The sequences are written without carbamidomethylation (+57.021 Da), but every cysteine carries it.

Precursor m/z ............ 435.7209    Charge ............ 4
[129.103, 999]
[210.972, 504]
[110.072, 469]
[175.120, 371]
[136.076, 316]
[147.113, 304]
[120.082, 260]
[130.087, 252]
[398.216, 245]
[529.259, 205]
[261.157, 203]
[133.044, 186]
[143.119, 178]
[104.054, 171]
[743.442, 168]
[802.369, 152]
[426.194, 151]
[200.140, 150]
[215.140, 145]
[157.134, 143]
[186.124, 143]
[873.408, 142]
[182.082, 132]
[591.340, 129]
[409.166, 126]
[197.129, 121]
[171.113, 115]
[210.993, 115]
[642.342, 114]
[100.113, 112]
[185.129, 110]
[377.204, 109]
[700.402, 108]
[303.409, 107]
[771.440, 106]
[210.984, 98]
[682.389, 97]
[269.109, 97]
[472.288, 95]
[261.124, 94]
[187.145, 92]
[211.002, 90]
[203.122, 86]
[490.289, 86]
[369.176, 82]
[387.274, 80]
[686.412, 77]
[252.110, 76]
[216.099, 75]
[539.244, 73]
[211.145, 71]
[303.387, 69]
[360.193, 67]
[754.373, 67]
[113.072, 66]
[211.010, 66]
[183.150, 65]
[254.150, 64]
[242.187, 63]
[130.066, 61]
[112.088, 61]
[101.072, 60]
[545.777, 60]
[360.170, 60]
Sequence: KCHLTNIACLMHNK - almost certain, 99%
Elemental formula: C72H122N24O20S3
Precursor error: +6.6 ppm
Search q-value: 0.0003
Source protein: Cathepsin D (cathD, Q7K485)
Protein positions: 103-116
Protein's organism: Drosophila melanogaster
Fragment assignments: {"immonium M": 104.054, "immonium H": 110.072, "y1-H2O": 129.103, "y1-NH3": 130.087, "immonium C(cam)": 133.044, "y1": 147.113, "y2": 261.157, "b6-NH3++": 369.176, "y3": 398.216, "b3-NH3": 409.166, "b3": 426.194, "y4": 529.259, "y5": 642.342, "b6": 754.373, "y6": 802.369, "y7": 873.408}

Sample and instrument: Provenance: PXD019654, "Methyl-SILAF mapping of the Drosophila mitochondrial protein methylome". The specimen is from Drosophila melanogaster. Digestion enzyme: trypsin. Precursor fragmentation: HCD.